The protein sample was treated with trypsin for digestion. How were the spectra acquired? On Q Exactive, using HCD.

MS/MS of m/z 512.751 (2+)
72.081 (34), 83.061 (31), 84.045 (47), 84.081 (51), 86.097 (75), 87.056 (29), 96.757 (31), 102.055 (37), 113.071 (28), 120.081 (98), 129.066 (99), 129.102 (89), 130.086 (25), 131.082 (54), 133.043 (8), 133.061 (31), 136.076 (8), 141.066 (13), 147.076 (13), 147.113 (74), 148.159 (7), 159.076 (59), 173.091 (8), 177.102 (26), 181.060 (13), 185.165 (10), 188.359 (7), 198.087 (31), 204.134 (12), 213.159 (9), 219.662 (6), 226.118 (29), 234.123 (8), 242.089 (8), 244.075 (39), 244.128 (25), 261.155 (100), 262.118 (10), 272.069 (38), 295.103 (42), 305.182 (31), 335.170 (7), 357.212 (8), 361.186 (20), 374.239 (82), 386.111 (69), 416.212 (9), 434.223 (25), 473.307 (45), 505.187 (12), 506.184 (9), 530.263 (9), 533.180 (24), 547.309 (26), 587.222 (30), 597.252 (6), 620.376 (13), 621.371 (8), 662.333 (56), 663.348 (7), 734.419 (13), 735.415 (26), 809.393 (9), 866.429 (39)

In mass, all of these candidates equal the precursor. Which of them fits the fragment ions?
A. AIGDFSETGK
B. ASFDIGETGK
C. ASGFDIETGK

The answer is C. Matched b and y ions stand at 4 for A, 6 for B and 9 for C.

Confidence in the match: 99%
Fragment assignments: 147.113 = y1, 204.134 = y2, 305.182 = y3, 434.223 = y4, 547.309 = y5, 662.333 = y6, 809.393 = y7, 866.429 = y8, 159.076 = b2, 129.102 = y1-H2O, 130.086 = y1-NH3, 416.212 = y4-H2O, 141.066 = b2-H2O, 198.087 = b3-H2O, 131.082 = a2, 84.045 = E-H2O immonium, 84.081 = K-NH3 immonium, 86.097 = L/I immonium, 102.055 = E immonium, 120.081 = F immonium